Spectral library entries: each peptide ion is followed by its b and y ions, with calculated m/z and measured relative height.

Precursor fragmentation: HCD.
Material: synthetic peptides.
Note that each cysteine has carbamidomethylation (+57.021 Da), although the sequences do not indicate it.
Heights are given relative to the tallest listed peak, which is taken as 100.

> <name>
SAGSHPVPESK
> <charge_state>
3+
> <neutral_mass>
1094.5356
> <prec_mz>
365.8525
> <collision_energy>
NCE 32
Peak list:
147.113=15 = y(1)
159.076=18 = b(2)
234.145=61 = y(2)
363.187=5 = y(3)
397.214=8 = y(7)^2+
440.189=3 = b(5)
460.240=100 = y(4)
469.241=5 = y(9)^2+
504.759=3 = y(10)^2+
559.309=6 = y(5)
636.310=2 = b(7)
656.361=35 = y(6)

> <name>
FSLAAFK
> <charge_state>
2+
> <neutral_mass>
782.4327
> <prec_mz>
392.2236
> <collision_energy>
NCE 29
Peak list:
147.113=27 = y(1)
235.108=27 = b(2)
294.181=61 = y(2)
348.192=2 = b(3)
365.218=34 = y(3)
436.255=52 = y(4)
490.266=3 = b(5)
549.340=64 = y(5)
636.372=100 = y(6)

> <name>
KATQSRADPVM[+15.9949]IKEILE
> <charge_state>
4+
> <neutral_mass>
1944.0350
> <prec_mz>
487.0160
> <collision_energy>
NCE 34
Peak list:
148.060=100 = y(1)
200.139=3 = b(2)
401.205=2 = b(11)^3+
429.725=47 = b(8)^2+
478.251=13 = b(9)^2+
481.598=2 = b(13)^3+
524.612=12 = b(14)^3+
527.786=13 = b(10)^2+
562.307=13 = b(15)^3+
601.303=21 = b(11)^2+
606.321=1 = y(16)^3+
631.366=3 = y(5)
657.845=14 = b(12)^2+
721.893=5 = b(13)^2+
744.450=3 = y(6)
786.414=5 = b(14)^2+
842.956=2 = b(15)^2+
858.443=5 = b(8)
891.486=1 = y(7)
1054.564=1 = b(10)